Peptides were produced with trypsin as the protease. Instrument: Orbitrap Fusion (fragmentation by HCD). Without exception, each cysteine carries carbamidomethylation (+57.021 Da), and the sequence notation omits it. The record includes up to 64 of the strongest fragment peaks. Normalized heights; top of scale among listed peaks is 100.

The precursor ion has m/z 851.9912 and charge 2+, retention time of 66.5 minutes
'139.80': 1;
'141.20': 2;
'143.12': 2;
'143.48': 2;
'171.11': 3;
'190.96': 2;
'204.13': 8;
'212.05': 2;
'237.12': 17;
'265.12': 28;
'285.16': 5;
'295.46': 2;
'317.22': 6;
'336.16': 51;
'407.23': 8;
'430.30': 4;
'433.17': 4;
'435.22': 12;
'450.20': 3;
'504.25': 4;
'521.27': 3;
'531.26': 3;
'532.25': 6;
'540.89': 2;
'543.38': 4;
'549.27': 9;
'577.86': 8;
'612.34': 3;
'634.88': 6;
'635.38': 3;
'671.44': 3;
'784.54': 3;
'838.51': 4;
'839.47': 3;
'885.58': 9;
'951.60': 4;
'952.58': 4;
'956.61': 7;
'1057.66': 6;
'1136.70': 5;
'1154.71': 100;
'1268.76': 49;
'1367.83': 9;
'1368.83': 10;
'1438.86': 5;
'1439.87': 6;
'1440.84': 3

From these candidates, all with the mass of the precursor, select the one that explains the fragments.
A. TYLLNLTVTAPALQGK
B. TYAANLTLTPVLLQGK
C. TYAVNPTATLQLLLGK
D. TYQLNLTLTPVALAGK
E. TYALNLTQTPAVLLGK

Option C, TYAVNPTATLQLLLGK. b and y ions that find a matching peak: 3 for A, 5 for B, 19 for C, 3 for D and 7 for E.

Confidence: very strong
Assignments: 143.12 [internal AV-CO], 171.11 [internal AV], 204.13 [y2+], 237.12 [a2+], 265.12 [b2+], 285.16 [internal AVN], 317.22 [y3+], 336.16 [b3+], 407.23 [a4+], 430.30 [y4+], 435.22 [b4+], 521.27 [a5+], 531.26 [b5-H2O+], 543.38 [y5+], 549.27 [b5+], 577.86 [y11++], 612.34 [internal PTATLQ], 634.88 [y12++], 671.44 [y6+], 784.54 [y7+], 885.58 [y8+], 956.61 [y9+], 1057.66 [y10+], 1136.70 [y11-H2O+], 1154.71 [y11+], 1268.76 [y12+], 1367.83 [y13+], 1368.83 [y13+ isotope], 1438.86 [y14+], 1439.87 [y14+ isotope]